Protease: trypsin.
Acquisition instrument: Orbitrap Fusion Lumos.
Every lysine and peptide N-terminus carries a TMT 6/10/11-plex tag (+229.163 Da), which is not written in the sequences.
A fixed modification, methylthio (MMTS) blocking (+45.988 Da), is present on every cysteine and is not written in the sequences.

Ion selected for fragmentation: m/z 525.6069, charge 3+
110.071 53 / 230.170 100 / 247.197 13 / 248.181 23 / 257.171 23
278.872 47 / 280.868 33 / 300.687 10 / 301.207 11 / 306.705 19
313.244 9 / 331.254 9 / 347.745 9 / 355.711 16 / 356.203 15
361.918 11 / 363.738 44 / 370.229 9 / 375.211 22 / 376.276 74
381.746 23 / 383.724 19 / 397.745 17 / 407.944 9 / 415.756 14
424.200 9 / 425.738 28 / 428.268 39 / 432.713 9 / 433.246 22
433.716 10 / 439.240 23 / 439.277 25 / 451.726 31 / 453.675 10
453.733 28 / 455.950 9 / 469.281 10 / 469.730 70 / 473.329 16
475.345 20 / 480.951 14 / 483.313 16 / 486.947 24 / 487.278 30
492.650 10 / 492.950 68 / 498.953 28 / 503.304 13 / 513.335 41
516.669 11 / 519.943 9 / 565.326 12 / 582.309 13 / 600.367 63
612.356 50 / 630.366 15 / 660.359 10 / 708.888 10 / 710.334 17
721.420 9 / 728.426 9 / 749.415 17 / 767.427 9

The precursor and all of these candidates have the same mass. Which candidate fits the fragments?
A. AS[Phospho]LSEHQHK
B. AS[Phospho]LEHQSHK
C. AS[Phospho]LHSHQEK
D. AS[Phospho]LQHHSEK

B, AS[Phospho]LEHQSHK.

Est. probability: 0.99
Annotation:
- y1, 376.276
- y2, 513.335
- y2^2, 257.171
- y3, 600.367
- y3^2, 300.687
- y4, 728.426
- y5^2, 433.246
- b1, 301.207
- b4, 710.334
- b5^2, 424.200
- y4-H2O^2, 355.711
- y4-NH3^2, 356.203
- b2-H3PO4, 370.229
- b3-H3PO4, 483.313
- b4-H3PO4, 612.356
- b5-H3PO4, 749.415
- b5-H3PO4^2, 375.211
- b6-H3PO4^2, 439.240
- precursor-H3PO4^3, 492.950
- imm(H), 110.071
- intact tag, 230.170